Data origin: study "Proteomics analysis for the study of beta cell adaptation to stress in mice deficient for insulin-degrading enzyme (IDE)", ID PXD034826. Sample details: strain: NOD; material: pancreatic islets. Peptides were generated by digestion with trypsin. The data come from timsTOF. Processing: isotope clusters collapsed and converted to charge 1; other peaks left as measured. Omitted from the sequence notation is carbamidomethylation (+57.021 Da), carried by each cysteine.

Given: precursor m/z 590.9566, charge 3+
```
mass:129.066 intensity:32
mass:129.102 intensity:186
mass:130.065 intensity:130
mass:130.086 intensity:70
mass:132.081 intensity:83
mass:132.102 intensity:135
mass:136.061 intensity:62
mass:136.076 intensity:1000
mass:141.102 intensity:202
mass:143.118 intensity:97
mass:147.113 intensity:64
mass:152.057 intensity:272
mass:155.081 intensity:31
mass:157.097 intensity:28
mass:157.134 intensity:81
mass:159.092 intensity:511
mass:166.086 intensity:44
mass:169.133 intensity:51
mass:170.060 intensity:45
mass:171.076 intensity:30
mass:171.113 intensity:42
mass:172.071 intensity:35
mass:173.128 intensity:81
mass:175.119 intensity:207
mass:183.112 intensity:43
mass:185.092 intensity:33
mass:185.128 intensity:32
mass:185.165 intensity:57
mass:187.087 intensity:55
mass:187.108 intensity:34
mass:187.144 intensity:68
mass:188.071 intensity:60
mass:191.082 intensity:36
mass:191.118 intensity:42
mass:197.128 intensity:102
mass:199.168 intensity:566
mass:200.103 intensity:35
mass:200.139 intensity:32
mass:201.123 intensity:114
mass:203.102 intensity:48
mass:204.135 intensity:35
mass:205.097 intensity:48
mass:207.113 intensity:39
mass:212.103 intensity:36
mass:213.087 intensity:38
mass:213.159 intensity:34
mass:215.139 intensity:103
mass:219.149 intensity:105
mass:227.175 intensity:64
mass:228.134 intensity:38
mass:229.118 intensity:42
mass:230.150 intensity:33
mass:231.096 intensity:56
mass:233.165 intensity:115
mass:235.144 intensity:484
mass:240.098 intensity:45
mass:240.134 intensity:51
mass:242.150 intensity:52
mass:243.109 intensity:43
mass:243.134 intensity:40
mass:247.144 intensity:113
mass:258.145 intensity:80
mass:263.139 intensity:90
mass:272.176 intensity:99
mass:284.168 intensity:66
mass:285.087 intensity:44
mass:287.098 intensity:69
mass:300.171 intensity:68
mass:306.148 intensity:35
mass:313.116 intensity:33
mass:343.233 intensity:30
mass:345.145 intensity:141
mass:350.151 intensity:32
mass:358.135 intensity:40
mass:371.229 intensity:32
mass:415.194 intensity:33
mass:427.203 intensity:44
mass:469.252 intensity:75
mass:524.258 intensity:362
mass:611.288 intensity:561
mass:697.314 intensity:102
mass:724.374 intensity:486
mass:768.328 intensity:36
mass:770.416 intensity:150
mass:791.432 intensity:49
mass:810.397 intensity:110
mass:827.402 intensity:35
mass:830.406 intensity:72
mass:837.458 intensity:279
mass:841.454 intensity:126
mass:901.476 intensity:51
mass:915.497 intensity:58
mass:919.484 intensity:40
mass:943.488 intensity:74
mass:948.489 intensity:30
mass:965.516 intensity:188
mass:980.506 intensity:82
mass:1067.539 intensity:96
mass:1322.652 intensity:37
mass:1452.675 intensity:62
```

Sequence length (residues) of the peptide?
Length: 15 residues.

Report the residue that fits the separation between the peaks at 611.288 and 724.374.
Gap: 113.086 | Match: leucine or isoleucine (L/I) | Residue mass: 113.084

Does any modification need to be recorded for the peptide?
No modifications to list.

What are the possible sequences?
VYWDNGAQIISPHDR
Match probability: 99%

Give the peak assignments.
immonium Y (136.076), y5 (611.288), immonium W (159.092), y6 (724.374), a2 (235.144), y4 (524.258), y7 (837.458), y1 (175.119), y8 (965.516), int. IS (201.123), b2 (263.139), int. IS-CO (173.128), int. DNG (287.098), int. II (227.175), int. QI (242.150), y3 (427.203), int. NGA (243.109), int. IS-H2O (183.112), int. DNGA (358.135), y12 (1322.652), y5 2+ (306.148), int. AQ (200.103), int. NG (172.071), int. SP (185.092), int. GA (129.066), int. YW (350.151), y8-NH3 (948.489), int. SP-CO (157.097)

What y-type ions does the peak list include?
y1, y3, y4, y5, y6, y7, y8 and y12.